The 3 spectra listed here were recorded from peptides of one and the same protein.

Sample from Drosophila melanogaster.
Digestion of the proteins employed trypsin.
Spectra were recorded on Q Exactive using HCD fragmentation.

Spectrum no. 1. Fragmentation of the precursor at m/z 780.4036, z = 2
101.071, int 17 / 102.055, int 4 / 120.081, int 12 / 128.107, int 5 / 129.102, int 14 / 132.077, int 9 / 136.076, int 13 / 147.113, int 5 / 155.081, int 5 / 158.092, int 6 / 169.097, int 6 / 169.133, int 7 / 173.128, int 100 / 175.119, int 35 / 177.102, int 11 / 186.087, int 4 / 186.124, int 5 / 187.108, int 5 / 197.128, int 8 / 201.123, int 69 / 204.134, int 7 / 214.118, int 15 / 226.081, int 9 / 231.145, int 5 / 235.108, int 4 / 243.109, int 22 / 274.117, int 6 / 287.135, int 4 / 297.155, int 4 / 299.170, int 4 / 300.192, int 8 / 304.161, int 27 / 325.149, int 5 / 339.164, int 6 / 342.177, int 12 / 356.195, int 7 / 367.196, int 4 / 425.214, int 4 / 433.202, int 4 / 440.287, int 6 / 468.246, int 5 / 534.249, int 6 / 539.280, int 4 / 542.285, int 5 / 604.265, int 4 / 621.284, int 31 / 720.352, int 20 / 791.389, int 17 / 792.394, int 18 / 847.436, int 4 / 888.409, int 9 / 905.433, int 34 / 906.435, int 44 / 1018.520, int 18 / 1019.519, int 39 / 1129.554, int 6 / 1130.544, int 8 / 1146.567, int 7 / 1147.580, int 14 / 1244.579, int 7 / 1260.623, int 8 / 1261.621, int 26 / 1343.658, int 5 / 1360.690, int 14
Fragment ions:
m/z 173.128: a2
m/z 201.123: b2
m/z 175.119: y1
m/z 905.433: y8
m/z 621.284: y5
m/z 304.161: y2
m/z 243.109: internal NQ
m/z 720.352: y6
m/z 1018.520: y9
m/z 101.071: imm Q
m/z 791.389: y7
m/z 214.118: internal VN
m/z 342.177: internal VNQ
m/z 888.409: y8-NH3
m/z 1260.623: y11
m/z 300.192: b3
m/z 356.195: internal NQL
m/z 1146.567: y10
m/z 158.092: y1-NH3
m/z 169.097: internal VS-H2O
m/z 1129.554: y10-NH3
m/z 534.249: y4
m/z 186.124: internal VN-CO
m/z 187.108: internal VS
m/z 102.055: imm E
m/z 287.135: y2-NH3
m/z 186.087: internal NA
m/z 299.170: internal LNA
m/z 433.202: y3
Possible peptides:
1. TVVNQLNAVSTEER: very strong, 99%

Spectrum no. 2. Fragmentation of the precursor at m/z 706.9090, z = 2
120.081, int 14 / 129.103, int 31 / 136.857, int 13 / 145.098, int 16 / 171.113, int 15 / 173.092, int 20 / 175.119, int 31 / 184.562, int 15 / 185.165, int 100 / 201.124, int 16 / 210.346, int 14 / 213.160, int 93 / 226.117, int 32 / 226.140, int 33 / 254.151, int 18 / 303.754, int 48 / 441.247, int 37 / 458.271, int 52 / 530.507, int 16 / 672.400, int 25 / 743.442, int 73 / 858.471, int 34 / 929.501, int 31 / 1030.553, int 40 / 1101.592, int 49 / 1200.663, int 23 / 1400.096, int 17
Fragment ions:
m/z 185.165: a2
m/z 213.160: b2
m/z 743.442: y7
m/z 458.271: y4
m/z 1101.592: y11
m/z 1030.553: y10
m/z 441.247: y4-NH3
m/z 858.471: y8
m/z 175.119: y1
m/z 929.501: y9
m/z 672.400: y6
m/z 1200.663: y12
m/z 173.092: internal AT
m/z 145.098: internal AT-CO
m/z 171.113: internal VA
Possible peptides:
1. LVVATADATLPVSR: very strong, 99%

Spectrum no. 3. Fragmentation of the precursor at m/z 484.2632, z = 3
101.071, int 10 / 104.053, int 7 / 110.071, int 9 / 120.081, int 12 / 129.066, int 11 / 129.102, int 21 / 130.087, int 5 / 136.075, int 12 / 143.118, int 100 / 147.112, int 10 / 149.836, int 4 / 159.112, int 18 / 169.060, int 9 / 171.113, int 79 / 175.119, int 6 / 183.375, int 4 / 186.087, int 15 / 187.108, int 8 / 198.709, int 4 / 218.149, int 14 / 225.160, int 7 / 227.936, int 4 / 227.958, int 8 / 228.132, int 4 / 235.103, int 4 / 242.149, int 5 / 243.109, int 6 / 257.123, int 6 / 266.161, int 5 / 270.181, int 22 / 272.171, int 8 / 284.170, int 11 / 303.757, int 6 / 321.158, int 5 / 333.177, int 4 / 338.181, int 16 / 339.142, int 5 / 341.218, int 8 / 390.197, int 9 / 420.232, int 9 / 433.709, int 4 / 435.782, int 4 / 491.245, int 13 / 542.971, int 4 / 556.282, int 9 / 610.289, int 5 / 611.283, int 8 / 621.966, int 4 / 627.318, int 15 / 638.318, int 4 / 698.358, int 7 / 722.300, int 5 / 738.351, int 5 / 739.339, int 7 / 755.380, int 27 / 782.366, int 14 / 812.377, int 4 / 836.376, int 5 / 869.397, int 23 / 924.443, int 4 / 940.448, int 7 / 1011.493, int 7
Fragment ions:
m/z 143.118: a2
m/z 171.113: b2
m/z 755.380: y8
m/z 270.181: b3
m/z 129.102: y1-H2O
m/z 627.318: y6
m/z 186.087: internal GQ
m/z 284.170: y2
m/z 129.066: internal AG
m/z 147.112: y1
m/z 101.071: imm Q
m/z 556.282: y5
m/z 110.071: imm H
m/z 341.218: b4
m/z 940.448: y10
m/z 1011.493: y11
m/z 698.358: y7
m/z 257.123: internal AGQ
m/z 243.109: internal GQG
m/z 266.161: y2-H2O
m/z 738.351: y8-NH3
m/z 610.289: y6-NH3
m/z 242.149: internal AVA
m/z 130.087: y1-NH3
m/z 339.142: internal SNH
m/z 433.709: y9-NH3++
m/z 228.132: internal VAG
Possible peptides:
1. AVVAVAGQGAAASNHK: very strong, 99%

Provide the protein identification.
AT02348p (UQCR-C2, Q9VV75).

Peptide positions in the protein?
LVVATADATLPVSR (41-54), TVVNQLNAVSTEER (150-163), AVVAVAGQGAAASNHK (256-271).

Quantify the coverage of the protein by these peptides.
Together they cover 44 out of 440 residues (10%).